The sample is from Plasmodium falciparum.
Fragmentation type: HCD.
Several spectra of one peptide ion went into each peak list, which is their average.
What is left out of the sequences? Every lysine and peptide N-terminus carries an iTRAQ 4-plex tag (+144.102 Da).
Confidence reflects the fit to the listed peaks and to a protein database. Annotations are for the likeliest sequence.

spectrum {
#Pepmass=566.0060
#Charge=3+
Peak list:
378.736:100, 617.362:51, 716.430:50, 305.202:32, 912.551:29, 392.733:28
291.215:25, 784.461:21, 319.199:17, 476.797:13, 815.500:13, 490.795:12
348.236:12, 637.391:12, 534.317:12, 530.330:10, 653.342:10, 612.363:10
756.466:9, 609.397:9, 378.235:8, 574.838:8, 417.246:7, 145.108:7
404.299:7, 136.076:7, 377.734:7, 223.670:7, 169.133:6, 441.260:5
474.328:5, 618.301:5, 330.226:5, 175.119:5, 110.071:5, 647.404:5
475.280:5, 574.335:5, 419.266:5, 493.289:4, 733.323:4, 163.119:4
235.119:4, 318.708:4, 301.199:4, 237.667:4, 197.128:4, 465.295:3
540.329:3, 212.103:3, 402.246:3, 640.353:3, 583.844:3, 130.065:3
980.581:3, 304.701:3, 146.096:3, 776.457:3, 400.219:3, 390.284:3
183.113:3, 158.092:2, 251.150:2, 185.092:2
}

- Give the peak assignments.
  175.119: y1 +R
417.246: y3 +LE
530.330: y4 +L
617.362: y5 +S
716.430: y6 +V
815.500: y7 +V
912.551: y8 +P
474.328: b2 +GK
237.667: b2++
637.391: b3 +Y
319.199: b3++
784.461: b4 +F
392.733: b4++
441.260: b5++ +P
980.581: b6 +V
490.795: b6++
540.329: b7++ +V
583.844: b8++ +S
158.092: y1-NH3
400.219: y3-NH3
574.838: b8-H2O++
609.397: a3
756.466: a4
169.133: int(PV-CO)
197.128: int(PV)
136.076: imm(Y)
145.108: tag ion

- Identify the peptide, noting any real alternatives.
  GKYFPVVSLLER (confidence 99%)

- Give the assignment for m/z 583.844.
  mz=583.844; ion=b8++; description=the first 8 residues (GKYFPVVS), charge 2+